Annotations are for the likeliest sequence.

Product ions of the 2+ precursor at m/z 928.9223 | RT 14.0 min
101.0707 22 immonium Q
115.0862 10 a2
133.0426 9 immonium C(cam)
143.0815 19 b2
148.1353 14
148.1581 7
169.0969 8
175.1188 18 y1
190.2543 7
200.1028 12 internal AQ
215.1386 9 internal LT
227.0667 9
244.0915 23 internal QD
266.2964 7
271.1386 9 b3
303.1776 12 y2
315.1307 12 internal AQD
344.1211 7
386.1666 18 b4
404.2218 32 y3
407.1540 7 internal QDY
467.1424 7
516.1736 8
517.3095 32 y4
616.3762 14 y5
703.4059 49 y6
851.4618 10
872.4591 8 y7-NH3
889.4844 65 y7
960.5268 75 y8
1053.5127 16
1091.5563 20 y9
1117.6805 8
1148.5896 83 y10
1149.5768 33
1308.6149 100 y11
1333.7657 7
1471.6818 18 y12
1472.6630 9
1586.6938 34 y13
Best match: AAQDYC(cam)GMAWSVLTQR
Est. probability: 99%
PTMs: carbamidomethylation on C6
Chemical formula: C79H121N23O25S2
Bonds covered: 14 of 15
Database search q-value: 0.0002
Precursor neutral mass: 1855.830 Da
Order taken from the database: none

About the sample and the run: Cleaved with trypsin. Measurements were performed with Orbitrap Fusion Lumos as the instrument.